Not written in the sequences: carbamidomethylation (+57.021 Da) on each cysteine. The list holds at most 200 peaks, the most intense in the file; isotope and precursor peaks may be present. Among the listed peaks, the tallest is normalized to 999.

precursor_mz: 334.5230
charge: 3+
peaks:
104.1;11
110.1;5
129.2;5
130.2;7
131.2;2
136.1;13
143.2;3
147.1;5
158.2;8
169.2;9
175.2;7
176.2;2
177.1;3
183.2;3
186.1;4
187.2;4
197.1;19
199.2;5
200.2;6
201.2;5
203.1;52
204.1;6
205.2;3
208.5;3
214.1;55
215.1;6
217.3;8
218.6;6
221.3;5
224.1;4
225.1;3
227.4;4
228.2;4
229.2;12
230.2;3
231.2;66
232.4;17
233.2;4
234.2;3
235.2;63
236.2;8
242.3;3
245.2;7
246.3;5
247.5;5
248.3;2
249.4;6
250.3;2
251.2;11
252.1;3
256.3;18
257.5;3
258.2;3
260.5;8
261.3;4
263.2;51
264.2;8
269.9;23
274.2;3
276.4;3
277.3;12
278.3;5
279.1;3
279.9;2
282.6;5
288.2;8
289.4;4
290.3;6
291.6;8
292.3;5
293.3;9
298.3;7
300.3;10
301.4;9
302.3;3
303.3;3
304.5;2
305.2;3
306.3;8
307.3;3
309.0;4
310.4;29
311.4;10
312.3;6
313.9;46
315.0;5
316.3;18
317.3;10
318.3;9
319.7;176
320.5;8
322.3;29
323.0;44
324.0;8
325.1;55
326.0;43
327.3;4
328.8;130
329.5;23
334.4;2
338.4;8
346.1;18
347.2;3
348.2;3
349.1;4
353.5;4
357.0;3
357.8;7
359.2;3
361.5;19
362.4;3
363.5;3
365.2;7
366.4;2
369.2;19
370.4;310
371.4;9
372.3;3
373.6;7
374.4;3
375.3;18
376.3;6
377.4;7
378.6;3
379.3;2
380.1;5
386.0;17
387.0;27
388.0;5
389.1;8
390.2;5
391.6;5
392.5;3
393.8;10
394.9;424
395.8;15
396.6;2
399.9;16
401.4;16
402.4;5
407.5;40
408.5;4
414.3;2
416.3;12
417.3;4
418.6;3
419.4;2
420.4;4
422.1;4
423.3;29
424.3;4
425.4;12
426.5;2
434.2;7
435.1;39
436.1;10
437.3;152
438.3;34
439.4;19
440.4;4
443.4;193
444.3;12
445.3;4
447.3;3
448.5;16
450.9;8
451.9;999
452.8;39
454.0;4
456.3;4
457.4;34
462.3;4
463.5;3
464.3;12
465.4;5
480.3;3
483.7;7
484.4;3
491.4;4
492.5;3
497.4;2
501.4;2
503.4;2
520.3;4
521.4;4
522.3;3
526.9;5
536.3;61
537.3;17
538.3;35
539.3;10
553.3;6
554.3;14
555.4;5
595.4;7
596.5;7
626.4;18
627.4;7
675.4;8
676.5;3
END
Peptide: VNIHYSLR (80%); else other (20%)
Observed mass: 1000.547 Da
Interpreted peaks: 451.9 y7²⁺, 394.9 y6²⁺, 328.8 precursor-H2O³⁺, 214.1 b2, 538.3 y4, 269.9 y4²⁺, 539.3 y4 13C

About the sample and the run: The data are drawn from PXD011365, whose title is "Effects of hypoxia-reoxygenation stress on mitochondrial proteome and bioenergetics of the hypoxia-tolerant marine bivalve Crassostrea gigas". The sample is from Magallana gigas. Gill mitochondria isolated; total proteins separated by 1D PAGE and in-gel trypsin digested (LTQ Orbitrap Classic), or phosphoproteins enriched with Pro-Q Diamond, short 1D PAGE cleanup, in-gel digestion, StageTips; C18 nanoLC, data-dependent CID MS/MS on LTQ Orbitrap Velos. Cleavage enzyme: trypsin. MS2 resolution: low (0.5 m/z tolerance).